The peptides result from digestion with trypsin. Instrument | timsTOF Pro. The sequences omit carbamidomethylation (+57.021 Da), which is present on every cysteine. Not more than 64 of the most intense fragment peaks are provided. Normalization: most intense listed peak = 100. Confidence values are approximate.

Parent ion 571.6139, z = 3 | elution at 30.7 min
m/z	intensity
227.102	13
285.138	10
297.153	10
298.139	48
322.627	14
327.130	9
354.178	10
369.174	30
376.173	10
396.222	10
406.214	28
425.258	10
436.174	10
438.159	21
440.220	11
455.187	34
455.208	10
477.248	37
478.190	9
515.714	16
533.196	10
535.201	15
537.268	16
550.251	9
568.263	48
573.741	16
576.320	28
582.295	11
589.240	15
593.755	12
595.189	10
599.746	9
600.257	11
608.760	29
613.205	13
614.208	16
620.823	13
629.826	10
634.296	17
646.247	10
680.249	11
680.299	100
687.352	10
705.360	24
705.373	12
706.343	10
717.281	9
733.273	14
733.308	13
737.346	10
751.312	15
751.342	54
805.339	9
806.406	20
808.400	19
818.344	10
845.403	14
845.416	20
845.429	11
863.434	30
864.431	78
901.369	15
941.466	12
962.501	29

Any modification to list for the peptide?
Nope.

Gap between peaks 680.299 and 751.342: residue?
The peaks are 71.043 apart, matching alanine (A) with residue mass 71.037.

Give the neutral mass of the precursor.
1711.820 Da [(m/z − 1.00728) × 3].

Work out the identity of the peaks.
406.214 (y3 +QMK), 477.248 (y4 +A), 576.320 (y5 +V), 705.360 (y6 +E), 806.406 (y7 +T), 863.434 (y8 +G), 962.501 (y9 +V), 629.826 (y12²⁺ +PQA), 455.187 (b5), 680.299 (b7 +PQ), 751.342 (b8 +A), 687.352 (y6-H2O), 845.416 (y8-H2O), 620.823 (y12-H2O²⁺), 438.159 (b5-NH3), 297.153 (internal-APQ), 327.130 (internal-PND), 396.222 (internal-PQAV)

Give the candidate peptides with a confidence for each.
GPNDAPQAVGTEVAQMK, near certain

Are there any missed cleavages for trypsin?
None present.

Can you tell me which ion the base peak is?
m/z 680.299 corresponds to b7, i.e. the first 7 residues (GPNDAPQ), charge 1+.

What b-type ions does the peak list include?
b5, b7 and b8.

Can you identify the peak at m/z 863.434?
The signal at m/z 863.434 is annotated y8: the last 8 residues (GTEVAQMK), charge 1+.